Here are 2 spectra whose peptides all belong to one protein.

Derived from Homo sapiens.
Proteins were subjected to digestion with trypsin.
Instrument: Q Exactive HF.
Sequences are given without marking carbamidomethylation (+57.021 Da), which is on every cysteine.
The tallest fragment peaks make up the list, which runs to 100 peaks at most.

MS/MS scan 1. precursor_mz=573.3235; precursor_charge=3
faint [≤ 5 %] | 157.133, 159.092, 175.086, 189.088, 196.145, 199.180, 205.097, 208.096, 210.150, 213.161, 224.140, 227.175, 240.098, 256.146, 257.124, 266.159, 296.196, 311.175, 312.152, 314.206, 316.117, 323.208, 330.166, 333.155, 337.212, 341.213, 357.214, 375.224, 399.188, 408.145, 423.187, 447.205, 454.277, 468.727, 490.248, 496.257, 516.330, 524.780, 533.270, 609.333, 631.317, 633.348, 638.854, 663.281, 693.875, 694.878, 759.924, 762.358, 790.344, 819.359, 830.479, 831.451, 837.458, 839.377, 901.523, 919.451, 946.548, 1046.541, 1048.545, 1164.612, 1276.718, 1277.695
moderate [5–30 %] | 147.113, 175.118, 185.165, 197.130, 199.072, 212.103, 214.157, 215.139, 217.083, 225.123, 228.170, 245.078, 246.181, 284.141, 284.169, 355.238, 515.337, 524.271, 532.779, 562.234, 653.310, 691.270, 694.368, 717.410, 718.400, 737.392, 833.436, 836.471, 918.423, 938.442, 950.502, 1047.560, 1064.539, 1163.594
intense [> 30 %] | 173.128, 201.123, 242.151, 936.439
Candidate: SILQLVKPWYDEVK, confident, 99%
Fragment matches:
y1 147.113
W immonium 159.092
a2 173.128
internal-LV-CO 185.165
internal-IL-CO 199.180
b2 201.123
internal-LV 213.161
internal-DE-CO 217.083
internal-IL 227.175
y2-H2O 228.170
internal-LQ 242.151
internal-DE 245.078
y2 246.181
internal-PW-CO 256.146
internal-PW 284.141
b3-H2O 296.196
b3 314.206
y3-H2O 357.214
y3 375.224
y7^2+ 468.727
y4 490.248
y8^2+ 532.779
y10^2+ 638.854
y5 653.310
internal-PWYDE 691.270
y11-H2O^2+ 693.875
y11-NH3^2+ 694.368
internal-PWYDEV 790.344
y6 839.377
y7-H2O 918.423
y7 936.439
y8-H2O 1046.541
y8 1064.539
y9 1163.594
y10 1276.718

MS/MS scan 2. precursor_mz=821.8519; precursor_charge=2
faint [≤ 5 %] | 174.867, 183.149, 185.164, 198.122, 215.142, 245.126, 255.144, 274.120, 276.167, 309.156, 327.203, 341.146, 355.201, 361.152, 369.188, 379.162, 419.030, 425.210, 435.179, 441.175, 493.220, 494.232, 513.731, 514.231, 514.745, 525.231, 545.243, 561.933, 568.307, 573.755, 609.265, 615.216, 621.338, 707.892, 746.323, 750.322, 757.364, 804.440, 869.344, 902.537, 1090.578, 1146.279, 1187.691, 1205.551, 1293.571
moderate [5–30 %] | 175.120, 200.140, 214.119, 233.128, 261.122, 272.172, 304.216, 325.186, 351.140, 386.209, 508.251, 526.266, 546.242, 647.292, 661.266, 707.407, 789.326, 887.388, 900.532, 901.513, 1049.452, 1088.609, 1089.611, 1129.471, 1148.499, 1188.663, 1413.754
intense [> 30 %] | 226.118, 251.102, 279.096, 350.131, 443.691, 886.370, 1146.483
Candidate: DYAFPYPQDCNPR, confident, 99%
Fragment matches:
y1 175.120
internal-PQ-CO 198.122
internal-PQ 226.118
internal-PY-CO 233.128
internal-FP 245.126
a2 251.102
y2-NH3 255.144
internal-PY 261.122
y2 272.172
b2 279.096
internal-PQD 341.146
b3 350.131
y3-NH3 369.188
y3 386.209
y7-NH3^2+ 435.179
y7^2+ 443.691
y8^2+ 525.231
y4 546.242
y9^2+ 573.755
internal-PQDCN 615.216
y10^2+ 647.292
y5 661.266
y6 789.326
y7-NH3 869.344
y7 886.370
y8 1049.452
y9-NH3 1129.471
y9 1146.483
y10 1293.571

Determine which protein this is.
Peptidase inhibitor 15 (PI15, O43692).

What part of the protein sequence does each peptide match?
SILQLVKPWYDEVK (134-147), DYAFPYPQDCNPR (148-160).

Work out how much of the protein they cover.
That is 27 of 258 residues, so 10%.